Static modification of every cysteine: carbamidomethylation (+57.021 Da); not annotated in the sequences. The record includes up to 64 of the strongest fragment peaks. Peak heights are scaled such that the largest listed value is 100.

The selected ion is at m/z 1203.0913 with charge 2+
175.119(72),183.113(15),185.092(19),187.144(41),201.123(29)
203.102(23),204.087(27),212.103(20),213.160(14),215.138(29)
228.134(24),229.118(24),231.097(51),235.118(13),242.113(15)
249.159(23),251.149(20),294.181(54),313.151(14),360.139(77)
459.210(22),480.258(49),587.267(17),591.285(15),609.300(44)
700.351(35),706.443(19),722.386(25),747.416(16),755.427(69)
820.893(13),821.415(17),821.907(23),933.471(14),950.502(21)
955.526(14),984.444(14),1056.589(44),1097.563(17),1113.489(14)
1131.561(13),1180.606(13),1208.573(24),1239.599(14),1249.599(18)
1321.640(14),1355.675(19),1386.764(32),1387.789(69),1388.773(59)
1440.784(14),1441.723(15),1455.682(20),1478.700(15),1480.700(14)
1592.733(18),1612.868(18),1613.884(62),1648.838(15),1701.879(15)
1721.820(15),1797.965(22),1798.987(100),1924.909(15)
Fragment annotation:
- a2, 203.10
- b2, 231.10
- y2, 294.18
- b3, 360.14
- b4, 459.21
- y3, 480.26
- b5, 587.27
- y4-H2O, 591.29
- y4, 609.30
- b6, 700.35
- y5, 722.39
- b8-NH3, 933.47
- b8, 950.50
- b10-H2O, 1180.61
- y11, 1455.68
- y12, 1592.73
Possible sequences: {"TEEVQLLHTFNENQIEWFK": "98%"}
Modified residues: none
Elemental formula: C110H161N27O34
Mass error: -0.8 ppm
Matched intensity: 29%
Cleavages seen: 11 of 18
Protein: Aconitate hydratase, mitochondrial (A0A3Q0KGR3)
Residues: 743-761
Organism: Schistosoma mansoni
Measured neutral mass: 2404.168 Da
Stretches of unproven order: T1-E2, T9-Q14, F18-K19

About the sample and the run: Taxon: Schistosoma mansoni. Conditions of this sample: material: male head; time: adult, 45 days after mouse infection; sex: male. The digestion used trypsin.